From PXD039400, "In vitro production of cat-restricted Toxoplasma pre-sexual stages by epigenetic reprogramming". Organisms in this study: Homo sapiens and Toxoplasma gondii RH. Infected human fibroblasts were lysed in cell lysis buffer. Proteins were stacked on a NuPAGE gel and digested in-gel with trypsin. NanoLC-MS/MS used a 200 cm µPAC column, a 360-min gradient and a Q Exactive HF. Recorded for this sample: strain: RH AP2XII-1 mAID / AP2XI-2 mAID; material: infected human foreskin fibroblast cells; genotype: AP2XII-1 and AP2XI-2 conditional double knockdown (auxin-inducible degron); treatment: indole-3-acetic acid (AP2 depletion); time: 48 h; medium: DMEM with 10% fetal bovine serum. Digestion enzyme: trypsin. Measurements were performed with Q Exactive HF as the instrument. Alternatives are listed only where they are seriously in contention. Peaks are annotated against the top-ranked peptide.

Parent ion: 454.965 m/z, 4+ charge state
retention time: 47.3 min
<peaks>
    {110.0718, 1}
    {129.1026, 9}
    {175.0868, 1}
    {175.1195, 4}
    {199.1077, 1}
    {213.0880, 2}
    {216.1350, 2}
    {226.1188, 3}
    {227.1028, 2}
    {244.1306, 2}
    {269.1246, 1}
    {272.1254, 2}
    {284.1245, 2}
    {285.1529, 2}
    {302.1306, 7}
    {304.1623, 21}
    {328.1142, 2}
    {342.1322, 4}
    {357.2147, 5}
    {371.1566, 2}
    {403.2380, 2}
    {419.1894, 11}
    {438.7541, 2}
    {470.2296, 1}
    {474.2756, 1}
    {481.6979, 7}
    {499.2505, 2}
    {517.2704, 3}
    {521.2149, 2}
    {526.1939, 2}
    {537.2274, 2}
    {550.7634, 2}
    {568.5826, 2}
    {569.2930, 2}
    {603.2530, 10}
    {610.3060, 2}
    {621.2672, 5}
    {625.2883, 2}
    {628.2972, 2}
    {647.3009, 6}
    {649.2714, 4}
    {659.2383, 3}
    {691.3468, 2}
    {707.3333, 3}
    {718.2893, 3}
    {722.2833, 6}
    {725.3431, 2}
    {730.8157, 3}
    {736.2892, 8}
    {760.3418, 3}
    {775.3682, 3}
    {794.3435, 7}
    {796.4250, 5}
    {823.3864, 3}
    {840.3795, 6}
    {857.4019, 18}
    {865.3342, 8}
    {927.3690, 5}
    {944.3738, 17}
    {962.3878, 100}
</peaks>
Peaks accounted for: 175.1195 (y1 +R) | 304.1623 (y2 +E) | 419.1894 (y3 +D) | 621.2672 (y4 +W(ox)) | 736.2892 (y5 +D) | 865.3342 (y6 +E) | 962.3878 (y7 +P) | 481.6979 (y7^2) | 730.8157 (y12^2) | 357.2147 (b3 +IKD) | 569.2930 (b5 +PD) | 285.1529 (b5^2) | 603.2530 (y4-H2O) | 302.1306 (y4-H2O^2) | 944.3738 (y7-H2O) | 537.2274 (y8-NH3^2) | 199.1077 (internal-PE-CO) | 213.0880 (internal-DP) | 216.1350 (internal-SK) | 227.1028 (internal-PE) | 244.1306 (internal-KD) | 284.1245 (internal-PDA) | 328.1142 (internal-DPD) | 342.1322 (internal-PED) | 371.1566 (internal-PDAS) | 499.2505 (internal-PDASK)
Possible peptides:
1. IKDPDASKPEDW(ox)DER	high
Modified residues: oxidation on W12
Calculated mass: 1815.8275 Da
Intensity explained: 66%
Backbone bonds with an ion: 9 of 14
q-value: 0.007
Source protein: Calreticulin (CALR, P27797)